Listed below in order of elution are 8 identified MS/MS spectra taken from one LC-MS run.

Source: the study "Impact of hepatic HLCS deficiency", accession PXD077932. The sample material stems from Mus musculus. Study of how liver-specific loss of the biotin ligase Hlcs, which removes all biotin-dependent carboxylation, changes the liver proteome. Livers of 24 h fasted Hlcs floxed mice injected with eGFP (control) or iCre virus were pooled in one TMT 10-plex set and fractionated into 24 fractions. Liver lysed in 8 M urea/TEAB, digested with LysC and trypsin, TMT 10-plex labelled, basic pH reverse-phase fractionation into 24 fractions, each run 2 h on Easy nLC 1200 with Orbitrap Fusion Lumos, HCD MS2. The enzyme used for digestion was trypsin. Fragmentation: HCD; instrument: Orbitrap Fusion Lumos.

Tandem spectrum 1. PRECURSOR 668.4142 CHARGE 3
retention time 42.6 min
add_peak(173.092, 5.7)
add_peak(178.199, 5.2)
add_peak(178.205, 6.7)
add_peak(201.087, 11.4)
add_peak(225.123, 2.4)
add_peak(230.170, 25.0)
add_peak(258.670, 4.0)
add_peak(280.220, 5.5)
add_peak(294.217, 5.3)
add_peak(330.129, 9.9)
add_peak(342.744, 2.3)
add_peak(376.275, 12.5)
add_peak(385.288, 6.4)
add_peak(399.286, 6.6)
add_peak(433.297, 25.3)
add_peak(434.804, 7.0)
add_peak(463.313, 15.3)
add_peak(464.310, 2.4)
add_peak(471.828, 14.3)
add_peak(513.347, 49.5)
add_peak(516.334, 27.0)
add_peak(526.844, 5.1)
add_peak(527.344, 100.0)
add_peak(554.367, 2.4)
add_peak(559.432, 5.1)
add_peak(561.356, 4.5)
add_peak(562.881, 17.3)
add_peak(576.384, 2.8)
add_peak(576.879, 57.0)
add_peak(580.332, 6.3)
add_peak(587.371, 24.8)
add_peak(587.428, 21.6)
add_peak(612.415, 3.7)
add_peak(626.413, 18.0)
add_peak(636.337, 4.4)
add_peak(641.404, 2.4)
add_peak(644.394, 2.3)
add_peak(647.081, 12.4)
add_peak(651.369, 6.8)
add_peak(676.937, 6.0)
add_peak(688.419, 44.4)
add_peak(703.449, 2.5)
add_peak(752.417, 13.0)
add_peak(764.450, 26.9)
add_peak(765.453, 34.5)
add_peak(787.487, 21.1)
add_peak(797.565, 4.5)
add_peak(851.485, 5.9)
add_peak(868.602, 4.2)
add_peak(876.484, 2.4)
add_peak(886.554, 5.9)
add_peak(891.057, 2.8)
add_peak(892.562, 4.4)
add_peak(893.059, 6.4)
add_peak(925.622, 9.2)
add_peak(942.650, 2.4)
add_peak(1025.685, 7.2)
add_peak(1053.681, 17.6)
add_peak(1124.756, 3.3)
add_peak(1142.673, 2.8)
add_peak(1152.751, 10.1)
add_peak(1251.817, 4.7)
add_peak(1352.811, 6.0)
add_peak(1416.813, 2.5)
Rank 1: [TMT6plex]-K[TMT6plex]PIAGQVVTAM[Oxidation]GK[TMT6plex] - 99%
PTMs: a TMT 6/10/11-plex tag on the N-terminus, a TMT 6/10/11-plex tag on K1, oxidation on M11 and a TMT 6/10/11-plex tag on K13; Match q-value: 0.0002; Protein match: Paxillin (Pxn, Q8VI36); Location: 363-375; Residues the ladder does not order: none
Marked peaks:
527.344 → b6^2
576.879 → b7^2
688.419 → y5-CH4SO
516.334 → y3-CH4SO
433.297 → y2
230.170 → tag ion
587.371 → y4-CH4SO
587.428 → b1
787.487 → y6-CH4SO
626.413 → b8^2
1053.681 → b6
463.313 → b5^2
752.417 → y5
376.275 → y1
647.081 → prec-CH4SO^3
1152.751 → b7
925.622 → b5
1025.685 → a6
434.804 → b4^2
651.369 → y4
399.286 → b3^2
580.332 → y3
676.937 → b9^2
1352.811 → y12-CH4SO
851.485 → y6
886.554 → y7-CH4SO
173.092 → TA internal
294.217 → b1^2
559.432 → a1
1251.817 → b8
797.565 → b3
868.602 → b4
1124.756 → a7
1142.673 → y10-CH4SO
703.449 → b10-H2O^2
1416.813 → y12
342.744 → b2^2

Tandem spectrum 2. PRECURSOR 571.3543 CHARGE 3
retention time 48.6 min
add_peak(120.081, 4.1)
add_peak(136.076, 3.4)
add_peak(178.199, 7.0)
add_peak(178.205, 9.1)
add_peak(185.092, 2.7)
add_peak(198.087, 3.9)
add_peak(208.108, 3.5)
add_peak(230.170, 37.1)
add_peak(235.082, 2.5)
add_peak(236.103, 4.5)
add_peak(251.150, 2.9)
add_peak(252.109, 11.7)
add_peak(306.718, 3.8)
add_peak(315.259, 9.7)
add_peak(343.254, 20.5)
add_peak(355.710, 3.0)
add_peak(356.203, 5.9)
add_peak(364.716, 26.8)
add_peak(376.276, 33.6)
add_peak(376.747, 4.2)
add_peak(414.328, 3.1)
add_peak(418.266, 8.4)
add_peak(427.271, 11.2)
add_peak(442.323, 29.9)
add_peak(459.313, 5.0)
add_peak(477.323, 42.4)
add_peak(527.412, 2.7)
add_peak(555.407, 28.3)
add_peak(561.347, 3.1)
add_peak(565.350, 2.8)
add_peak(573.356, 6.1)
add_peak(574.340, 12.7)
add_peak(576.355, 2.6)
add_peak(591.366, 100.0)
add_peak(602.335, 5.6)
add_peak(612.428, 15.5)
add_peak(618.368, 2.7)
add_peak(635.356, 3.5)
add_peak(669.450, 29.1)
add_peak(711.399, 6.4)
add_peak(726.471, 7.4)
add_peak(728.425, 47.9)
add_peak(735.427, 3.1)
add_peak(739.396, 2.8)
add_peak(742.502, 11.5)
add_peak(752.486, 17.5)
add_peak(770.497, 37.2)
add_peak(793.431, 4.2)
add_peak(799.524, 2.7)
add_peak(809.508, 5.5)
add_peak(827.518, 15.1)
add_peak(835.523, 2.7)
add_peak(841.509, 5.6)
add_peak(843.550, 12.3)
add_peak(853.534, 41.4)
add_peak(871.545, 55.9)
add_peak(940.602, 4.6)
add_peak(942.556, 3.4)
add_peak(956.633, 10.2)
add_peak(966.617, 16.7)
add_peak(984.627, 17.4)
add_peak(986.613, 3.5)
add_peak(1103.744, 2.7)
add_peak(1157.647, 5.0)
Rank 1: [TMT6plex]-IVLGGTTIHNTK[TMT6plex] - 99%
PTMs: a TMT 6/10/11-plex tag on the N-terminus and a TMT 6/10/11-plex tag on K12; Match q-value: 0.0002; Protein match: Vacuolar protein sorting-associated protein 45 (Vps45, P97390); Location: 530-541; Residues the ladder does not order: none
Marked peaks:
591.366 → y3
871.545 → b7
728.425 → y4
477.323 → y2
853.534 → b7-H2O
770.497 → b6
230.170 → tag ion
376.276 → y1
442.323 → b2
669.450 → b5
555.407 → b3
364.716 → y4^2
343.254 → b1
752.486 → b6-H2O
984.627 → b8
966.617 → b8-H2O
612.428 → b4
574.340 → y3-NH3
843.550 → a7
252.109 → HN internal
742.502 → a6
956.633 → a8
315.259 → a1
711.399 → y4-NH3
573.356 → y3-H2O
356.203 → y4-NH3^2
841.509 → y5
459.313 → y2-H2O
1157.647 → y9
942.556 → y6
414.328 → a2
561.347 → b9^2
355.710 → y4-H2O^2
251.150 → IH internal
565.350 → prec-H2O^3
618.368 → b10^2
527.412 → a3

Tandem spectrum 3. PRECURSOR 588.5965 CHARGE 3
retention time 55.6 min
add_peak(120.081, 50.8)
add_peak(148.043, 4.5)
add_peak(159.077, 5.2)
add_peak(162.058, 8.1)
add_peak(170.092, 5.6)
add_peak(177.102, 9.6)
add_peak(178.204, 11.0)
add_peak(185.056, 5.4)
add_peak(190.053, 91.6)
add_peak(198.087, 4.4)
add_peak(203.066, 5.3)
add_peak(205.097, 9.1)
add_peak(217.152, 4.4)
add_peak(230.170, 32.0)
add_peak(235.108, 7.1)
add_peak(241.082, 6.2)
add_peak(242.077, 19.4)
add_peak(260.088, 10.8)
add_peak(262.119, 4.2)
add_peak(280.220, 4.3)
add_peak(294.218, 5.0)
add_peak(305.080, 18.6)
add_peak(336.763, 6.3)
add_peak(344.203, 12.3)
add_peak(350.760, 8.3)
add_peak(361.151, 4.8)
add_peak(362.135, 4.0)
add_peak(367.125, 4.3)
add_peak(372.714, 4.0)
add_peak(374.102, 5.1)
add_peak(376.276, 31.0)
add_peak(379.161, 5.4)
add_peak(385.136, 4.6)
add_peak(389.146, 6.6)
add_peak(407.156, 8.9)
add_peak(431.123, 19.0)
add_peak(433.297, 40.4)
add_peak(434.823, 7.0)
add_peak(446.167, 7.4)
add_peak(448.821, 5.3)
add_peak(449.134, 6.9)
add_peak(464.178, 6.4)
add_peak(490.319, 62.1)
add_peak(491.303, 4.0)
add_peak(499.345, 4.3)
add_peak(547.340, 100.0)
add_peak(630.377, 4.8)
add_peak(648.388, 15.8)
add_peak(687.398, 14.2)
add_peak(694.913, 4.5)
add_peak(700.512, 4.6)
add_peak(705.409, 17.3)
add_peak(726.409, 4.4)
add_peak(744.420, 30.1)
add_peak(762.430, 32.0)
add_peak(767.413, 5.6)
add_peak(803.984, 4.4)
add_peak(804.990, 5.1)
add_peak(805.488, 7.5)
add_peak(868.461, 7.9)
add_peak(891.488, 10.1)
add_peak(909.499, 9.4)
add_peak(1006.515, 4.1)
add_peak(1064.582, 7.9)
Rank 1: [Acetyl]-M[Oxidation]DSGFGSDFGGTGGGK[TMT6plex] - 99%
PTMs: acetylation on the N-terminus, oxidation on M1 and a TMT 6/10/11-plex tag on K16; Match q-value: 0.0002; Protein match: Mitochondrial import inner membrane translocase subunit Tim13 (Timm13, P62075); Location: 1-16; Residues the ladder does not order: S3-G4, F5-D8
Marked peaks:
547.340 → y4
190.053 → b1
490.319 → y3
120.081 → immonium F
433.297 → y2
230.170 → tag ion
762.430 → y7
376.276 → y1
744.420 → y7-H2O
242.077 → DSG-H2O internal
431.123 → b4-H2O
305.080 → b2
705.409 → y6
648.388 → y5
687.398 → y6-H2O
344.203 → y6-H2O^2
260.088 → DSG internal
891.488 → y8-H2O
177.102 → GF-CO internal
909.499 → y8
205.097 → GF internal
407.156 → DSGF internal
162.058 → a1
449.134 → b4
241.082 → b2-CH4SO
185.056 → DS-H2O internal
203.066 → DS internal
159.077 → GT internal
374.102 → b3-H2O
630.377 → y5-H2O
385.136 → b4-CH4SO
217.152 → y2^2
262.119 → GFG internal
1006.515 → y9-H2O
372.714 → y7-H2O^2

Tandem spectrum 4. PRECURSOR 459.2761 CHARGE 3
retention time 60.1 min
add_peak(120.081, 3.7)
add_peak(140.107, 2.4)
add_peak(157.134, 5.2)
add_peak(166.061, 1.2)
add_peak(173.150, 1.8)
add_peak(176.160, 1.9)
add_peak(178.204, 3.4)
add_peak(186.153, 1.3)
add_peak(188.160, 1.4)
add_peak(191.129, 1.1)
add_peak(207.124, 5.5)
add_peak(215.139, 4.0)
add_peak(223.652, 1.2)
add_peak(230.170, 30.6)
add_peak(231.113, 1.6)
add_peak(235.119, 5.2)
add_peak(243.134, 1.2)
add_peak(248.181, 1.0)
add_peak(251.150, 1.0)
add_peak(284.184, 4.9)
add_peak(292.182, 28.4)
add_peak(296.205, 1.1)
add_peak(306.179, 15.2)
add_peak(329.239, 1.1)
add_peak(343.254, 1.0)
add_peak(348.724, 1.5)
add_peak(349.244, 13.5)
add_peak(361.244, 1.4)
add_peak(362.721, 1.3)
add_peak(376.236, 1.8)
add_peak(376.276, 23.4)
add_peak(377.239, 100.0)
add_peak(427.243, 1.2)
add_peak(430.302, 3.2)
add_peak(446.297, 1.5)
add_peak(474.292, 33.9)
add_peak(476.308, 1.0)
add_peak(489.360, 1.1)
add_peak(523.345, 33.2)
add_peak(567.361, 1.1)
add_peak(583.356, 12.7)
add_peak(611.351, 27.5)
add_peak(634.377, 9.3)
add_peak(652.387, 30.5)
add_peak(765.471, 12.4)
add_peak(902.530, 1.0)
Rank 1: [TMT6plex]-FPHLEFK[TMT6plex] - 99%
PTMs: a TMT 6/10/11-plex tag on the N-terminus and a TMT 6/10/11-plex tag on K7; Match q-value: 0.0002; Protein match: Porphobilinogen deaminase (Hmbs, P22907); Location: 158-164; Residues the ladder does not order: none
Marked peaks:
377.239 → b1
474.292 → b2
523.345 → y2
230.170 → tag ion
652.387 → y3
611.351 → b3
376.276 → y1
306.179 → b3^2
349.244 → a1
583.356 → a3
765.471 → y4
634.377 → y3-H2O
207.124 → PH-CO internal
235.119 → PH internal
215.139 → LE-CO internal
120.081 → immonium F
446.297 → a2
362.721 → b4^2
427.243 → b5^2
243.134 → LE internal
902.530 → y5
251.150 → HL internal

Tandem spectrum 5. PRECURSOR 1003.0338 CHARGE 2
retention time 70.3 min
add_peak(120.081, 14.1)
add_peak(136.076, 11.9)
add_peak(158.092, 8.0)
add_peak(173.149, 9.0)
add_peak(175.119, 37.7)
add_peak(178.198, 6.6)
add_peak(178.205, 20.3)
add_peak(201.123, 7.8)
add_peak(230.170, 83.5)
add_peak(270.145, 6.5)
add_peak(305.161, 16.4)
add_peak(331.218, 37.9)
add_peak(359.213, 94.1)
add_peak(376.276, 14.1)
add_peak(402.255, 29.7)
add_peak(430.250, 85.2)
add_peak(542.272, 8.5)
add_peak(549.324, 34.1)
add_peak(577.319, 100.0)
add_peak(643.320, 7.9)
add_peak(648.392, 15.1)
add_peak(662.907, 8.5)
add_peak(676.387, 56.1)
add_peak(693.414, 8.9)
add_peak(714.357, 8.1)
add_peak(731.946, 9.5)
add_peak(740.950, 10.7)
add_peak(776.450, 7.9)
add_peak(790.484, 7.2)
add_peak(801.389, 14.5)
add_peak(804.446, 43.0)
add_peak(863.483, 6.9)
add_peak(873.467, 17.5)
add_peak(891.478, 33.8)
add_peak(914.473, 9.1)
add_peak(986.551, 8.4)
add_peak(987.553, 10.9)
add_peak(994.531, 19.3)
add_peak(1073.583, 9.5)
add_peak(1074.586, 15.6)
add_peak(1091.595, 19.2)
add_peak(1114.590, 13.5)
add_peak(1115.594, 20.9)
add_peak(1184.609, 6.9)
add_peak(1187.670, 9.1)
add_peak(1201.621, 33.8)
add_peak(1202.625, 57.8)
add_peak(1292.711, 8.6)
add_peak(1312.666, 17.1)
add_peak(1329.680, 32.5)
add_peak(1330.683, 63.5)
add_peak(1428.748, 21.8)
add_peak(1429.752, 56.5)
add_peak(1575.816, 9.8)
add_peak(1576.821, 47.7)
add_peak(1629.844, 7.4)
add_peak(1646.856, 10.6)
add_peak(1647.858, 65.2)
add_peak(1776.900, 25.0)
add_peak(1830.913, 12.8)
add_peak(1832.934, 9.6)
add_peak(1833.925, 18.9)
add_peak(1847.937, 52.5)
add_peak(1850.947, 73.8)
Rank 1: [TMT6plex]-EAFVQSISLSATGYFR - 99%
PTMs: a TMT 6/10/11-plex tag on the N-terminus; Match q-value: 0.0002; Protein match: Aldehyde oxidase 3 (Aox3, G3X982); Location: 1124-1139; Residues the ladder does not order: I7-S8, G13-F15
Marked peaks:
577.319 → b3
359.213 → b1
430.250 → b2
230.170 → tag ion
676.387 → b4
804.446 → b5
331.218 → a1
175.119 → y1
549.324 → a3
1201.621 → y11
891.478 → b6
1329.680 → y12
402.255 → a2
1428.748 → y13
1091.595 → b8
873.467 → b6-H2O
1312.666 → y12-NH3
305.161 → y2-NH3
648.392 → a4
801.389 → y7
120.081 → immonium F
1114.590 → y10
136.076 → immonium Y
1646.856 → y15
1575.816 → y14
1073.583 → b8-H2O
914.473 → y8
542.272 → y4
986.551 → b7-H2O
714.357 → y6
158.092 → y1-NH3
643.320 → y5
776.450 → a5
201.123 → SI internal
863.483 → a6

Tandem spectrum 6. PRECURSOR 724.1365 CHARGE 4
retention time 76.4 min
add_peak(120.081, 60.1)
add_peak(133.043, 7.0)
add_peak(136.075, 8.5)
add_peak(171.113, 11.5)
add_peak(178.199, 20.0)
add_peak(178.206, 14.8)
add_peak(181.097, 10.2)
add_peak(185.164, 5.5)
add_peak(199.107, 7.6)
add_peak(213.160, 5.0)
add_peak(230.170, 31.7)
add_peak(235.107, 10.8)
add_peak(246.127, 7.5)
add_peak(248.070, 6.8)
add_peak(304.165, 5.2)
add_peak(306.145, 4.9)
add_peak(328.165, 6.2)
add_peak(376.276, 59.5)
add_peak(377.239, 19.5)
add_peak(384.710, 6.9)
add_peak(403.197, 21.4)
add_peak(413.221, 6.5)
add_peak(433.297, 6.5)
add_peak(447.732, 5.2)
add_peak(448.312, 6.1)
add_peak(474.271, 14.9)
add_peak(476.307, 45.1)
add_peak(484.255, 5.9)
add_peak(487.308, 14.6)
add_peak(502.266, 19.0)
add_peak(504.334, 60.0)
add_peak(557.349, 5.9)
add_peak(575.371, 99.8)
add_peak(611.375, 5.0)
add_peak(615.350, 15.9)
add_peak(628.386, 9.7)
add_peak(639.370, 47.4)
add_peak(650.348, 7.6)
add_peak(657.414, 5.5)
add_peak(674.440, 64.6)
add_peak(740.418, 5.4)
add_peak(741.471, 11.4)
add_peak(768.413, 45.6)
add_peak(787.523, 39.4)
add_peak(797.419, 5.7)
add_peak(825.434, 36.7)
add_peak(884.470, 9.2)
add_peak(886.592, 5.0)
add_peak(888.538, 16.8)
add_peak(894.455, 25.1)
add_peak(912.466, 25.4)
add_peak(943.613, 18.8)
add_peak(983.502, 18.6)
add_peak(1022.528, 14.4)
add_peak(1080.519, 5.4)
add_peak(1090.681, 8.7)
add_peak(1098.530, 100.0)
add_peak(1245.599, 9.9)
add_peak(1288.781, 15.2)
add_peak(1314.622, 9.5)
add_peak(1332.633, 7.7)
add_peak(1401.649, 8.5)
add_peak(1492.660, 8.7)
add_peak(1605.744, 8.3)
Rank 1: [TMT6plex]-FVYEGSADFSC[Carbamidomethyl]LPTFGVIVAQK[TMT6plex] - 99%
PTMs: a TMT 6/10/11-plex tag on the N-terminus, carbamidomethylation on C11 and a TMT 6/10/11-plex tag on K22; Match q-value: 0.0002; Protein match: Peroxisomal multifunctional enzyme type 2 (Hsd17b4, P51660); Location: 362-383; Residues the ladder does not order: P13-T14
Marked peaks:
1098.530 → b8
575.371 → y3
674.440 → y4
120.081 → immonium F
504.334 → y2
376.276 → y1
639.370 → b3
768.413 → b4
476.307 → b2
787.523 → y5
825.434 → b5
230.170 → tag ion
912.466 → b6
894.455 → b6-H2O
403.197 → PTFG internal
377.239 → b1
502.266 → PTFGV internal
943.613 → y7
983.502 → b7
615.350 → PTFGVI internal
1288.781 → y10
487.308 → y2-NH3
171.113 → VA internal
235.107 → FS internal
181.097 → PT-H2O internal
1245.599 → b9
1314.622 → b10-H2O
884.470 → a6
1492.660 → b11
1090.681 → y8
136.075 → immonium Y
1605.744 → b12
1332.633 → b10
199.107 → PT internal
133.043 → immonium C(cam)
248.070 → SC[Carbamidomethyl] internal
448.312 → a2
185.164 → VI-CO internal
657.414 → y4-NH3
740.418 → a4
1080.519 → b8-H2O
304.165 → FGV internal
213.160 → VI internal
611.375 → a3
886.592 → y6
306.145 → TFG internal

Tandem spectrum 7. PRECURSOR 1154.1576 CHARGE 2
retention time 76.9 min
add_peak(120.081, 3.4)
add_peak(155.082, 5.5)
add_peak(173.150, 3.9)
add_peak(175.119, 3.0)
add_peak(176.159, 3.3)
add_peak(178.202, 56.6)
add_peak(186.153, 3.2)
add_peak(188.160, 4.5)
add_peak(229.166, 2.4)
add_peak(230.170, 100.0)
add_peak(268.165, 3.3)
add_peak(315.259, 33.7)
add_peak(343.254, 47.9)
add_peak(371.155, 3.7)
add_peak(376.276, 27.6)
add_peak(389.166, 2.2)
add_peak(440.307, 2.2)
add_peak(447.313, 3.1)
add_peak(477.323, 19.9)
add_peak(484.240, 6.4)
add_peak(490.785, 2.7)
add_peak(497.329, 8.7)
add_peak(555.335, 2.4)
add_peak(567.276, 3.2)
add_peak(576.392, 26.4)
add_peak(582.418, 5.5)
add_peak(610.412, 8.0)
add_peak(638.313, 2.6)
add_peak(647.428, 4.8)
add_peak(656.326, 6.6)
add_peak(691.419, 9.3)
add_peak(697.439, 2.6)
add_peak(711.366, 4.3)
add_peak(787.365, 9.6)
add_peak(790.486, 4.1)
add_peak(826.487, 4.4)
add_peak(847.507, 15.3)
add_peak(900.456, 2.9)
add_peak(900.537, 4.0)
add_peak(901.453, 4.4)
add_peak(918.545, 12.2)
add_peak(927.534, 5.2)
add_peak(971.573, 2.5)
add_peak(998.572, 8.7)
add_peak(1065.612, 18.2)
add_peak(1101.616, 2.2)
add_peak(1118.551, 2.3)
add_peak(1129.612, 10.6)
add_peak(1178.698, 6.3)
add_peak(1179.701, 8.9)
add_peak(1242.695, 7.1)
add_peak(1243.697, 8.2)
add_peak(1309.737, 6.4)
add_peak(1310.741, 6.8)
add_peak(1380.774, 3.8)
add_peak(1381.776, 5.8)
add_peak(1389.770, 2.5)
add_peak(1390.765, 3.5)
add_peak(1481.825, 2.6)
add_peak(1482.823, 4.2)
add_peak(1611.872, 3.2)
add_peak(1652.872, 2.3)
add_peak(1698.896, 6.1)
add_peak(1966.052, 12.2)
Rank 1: [TMT6plex]-LPGISETAMIFAGVDVTK[TMT6plex] - 99%
PTMs: a TMT 6/10/11-plex tag on the N-terminus and a TMT 6/10/11-plex tag on K18; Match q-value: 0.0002; Protein match: Succinate dehydrogenase [ubiquinone] flavoprotein subunit, mitochondrial (Sdha, Q8K2B3); Location: 380-397; Residues the ladder does not order: none
Marked peaks:
230.170 → tag ion
343.254 → b1
315.259 → a1
376.276 → y1
576.392 → y3
477.323 → y2
1065.612 → y8
847.507 → y6
918.545 → y7
1129.612 → b9
691.419 → y4
1179.701 → y9 13C
497.329 → b3
998.572 → b8
1243.697 → b10 13C
610.412 → b4
1242.695 → b10
1310.741 → y10 13C
484.240 → PGISE internal
1309.737 → y10
1178.698 → y9
1381.776 → y11 13C
155.082 → PG internal
582.418 → a4
927.534 → b7
826.487 → b6
1482.823 → y12 13C
790.486 → y5
900.537 → y7-H2O
1380.774 → y11
1390.765 → b11 13C
120.081 → immonium F
268.165 → PGI internal
697.439 → b5
1481.825 → y12
1389.770 → b11
389.166 → SETA internal
440.307 → b2
1101.616 → a9

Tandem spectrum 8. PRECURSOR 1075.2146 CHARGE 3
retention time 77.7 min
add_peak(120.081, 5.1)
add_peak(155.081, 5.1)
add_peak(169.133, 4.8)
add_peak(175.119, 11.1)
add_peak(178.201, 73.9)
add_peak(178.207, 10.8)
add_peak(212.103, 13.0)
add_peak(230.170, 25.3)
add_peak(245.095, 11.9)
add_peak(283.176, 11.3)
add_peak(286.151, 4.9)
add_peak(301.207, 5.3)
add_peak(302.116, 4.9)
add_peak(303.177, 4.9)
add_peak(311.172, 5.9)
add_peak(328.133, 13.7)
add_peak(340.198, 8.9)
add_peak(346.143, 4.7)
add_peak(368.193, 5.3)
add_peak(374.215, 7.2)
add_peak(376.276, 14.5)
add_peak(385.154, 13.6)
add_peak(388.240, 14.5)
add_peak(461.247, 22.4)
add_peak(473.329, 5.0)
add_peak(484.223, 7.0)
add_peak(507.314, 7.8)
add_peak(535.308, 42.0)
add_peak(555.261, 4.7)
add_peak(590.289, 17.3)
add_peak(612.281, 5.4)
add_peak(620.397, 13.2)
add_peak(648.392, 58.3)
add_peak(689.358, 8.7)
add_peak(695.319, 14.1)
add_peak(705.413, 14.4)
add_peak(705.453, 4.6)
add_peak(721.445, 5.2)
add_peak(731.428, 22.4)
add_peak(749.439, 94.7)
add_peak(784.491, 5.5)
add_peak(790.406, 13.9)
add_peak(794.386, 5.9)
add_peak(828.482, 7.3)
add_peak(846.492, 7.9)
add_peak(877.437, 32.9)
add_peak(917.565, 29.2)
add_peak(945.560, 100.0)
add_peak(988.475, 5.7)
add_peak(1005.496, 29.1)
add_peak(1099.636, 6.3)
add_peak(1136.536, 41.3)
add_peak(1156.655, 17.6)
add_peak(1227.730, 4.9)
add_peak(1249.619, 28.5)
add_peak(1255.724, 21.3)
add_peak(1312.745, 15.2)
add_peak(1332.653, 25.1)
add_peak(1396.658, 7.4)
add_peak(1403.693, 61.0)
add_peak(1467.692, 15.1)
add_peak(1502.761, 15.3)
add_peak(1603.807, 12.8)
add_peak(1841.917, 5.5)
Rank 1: [TMT6plex]-ASFITPVPGGVGPM[Oxidation]TVAM[Oxidation]LMQSTVESAQR - 99%
PTMs: a TMT 6/10/11-plex tag on the N-terminus, oxidation on M14 and oxidation on M18; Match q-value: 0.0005; Protein match: C-1-tetrahydrofolate synthase, cytoplasmic (Mthfd1, Q922D8); Location: 265-293; Residues the ladder does not order: P8-G9, P13-V16
Marked peaks:
945.560 → b7
749.439 → b5
1403.693 → y13-CH4SO
648.392 → b4
535.308 → b3
1136.536 → y10
877.437 → y8
917.565 → a7
1005.496 → y9
1249.619 → y11
230.170 → tag ion
1332.653 → y12-CH4SO
461.247 → y4
731.428 → b5-H2O
1255.724 → b11
1156.655 → b10
590.289 → y5
1502.761 → y14-CH4SO
1312.745 → b12
1467.692 → y13
388.240 → b2
790.406 → y7
328.133 → PM[Oxidation]T-H2O internal
620.397 → a4
212.103 → PGG internal
1603.807 → y15-CH4SO
245.095 → PM[Oxidation] internal
175.119 → y1
689.358 → y6
846.492 → b6
507.314 → a3
1396.658 → y12
828.482 → b6-H2O
374.215 → y3
1099.636 → b9
311.172 → VPGG internal
988.475 → y9-NH3
301.207 → b1
368.193 → PGGVG internal
721.445 → a5
155.081 → PG internal
120.081 → immonium F
302.116 → GPM[Oxidation] internal
303.177 → y2
286.151 → y2-NH3
1227.730 → a11
346.143 → PM[Oxidation]T internal